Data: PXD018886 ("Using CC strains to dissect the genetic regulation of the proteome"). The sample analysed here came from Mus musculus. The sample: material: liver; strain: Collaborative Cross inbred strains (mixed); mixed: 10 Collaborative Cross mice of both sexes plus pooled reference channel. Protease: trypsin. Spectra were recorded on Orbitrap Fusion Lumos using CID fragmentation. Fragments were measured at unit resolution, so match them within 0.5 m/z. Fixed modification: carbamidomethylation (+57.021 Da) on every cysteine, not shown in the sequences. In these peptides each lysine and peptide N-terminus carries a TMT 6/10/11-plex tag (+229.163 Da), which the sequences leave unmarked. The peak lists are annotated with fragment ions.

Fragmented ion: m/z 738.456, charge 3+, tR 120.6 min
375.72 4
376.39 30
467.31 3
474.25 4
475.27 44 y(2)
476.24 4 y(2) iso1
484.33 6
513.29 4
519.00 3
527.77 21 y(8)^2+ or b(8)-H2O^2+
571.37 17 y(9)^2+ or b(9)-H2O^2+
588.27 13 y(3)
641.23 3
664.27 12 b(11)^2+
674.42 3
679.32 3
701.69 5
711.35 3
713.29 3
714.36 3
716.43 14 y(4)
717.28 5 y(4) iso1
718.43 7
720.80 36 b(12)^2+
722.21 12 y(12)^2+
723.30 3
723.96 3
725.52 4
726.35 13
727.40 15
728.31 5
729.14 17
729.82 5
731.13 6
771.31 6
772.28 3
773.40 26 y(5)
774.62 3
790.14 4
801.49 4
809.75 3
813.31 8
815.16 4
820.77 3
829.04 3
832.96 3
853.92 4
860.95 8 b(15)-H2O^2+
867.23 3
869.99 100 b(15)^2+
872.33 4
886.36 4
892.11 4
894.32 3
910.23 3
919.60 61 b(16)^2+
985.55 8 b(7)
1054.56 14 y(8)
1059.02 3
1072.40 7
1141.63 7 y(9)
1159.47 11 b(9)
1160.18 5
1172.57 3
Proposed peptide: LLESVTLSSPALGQLVK
Certainty: confident
Other contenders: nothing close
Modified residues: only the fixed ones | Intensity explained: 63% | Backbone bonds with an ion: 10 of 16 | Precursor neutral mass: 2212.346 Da | Order not shown by the fragments: L1-V5, T6-L7, P10-A11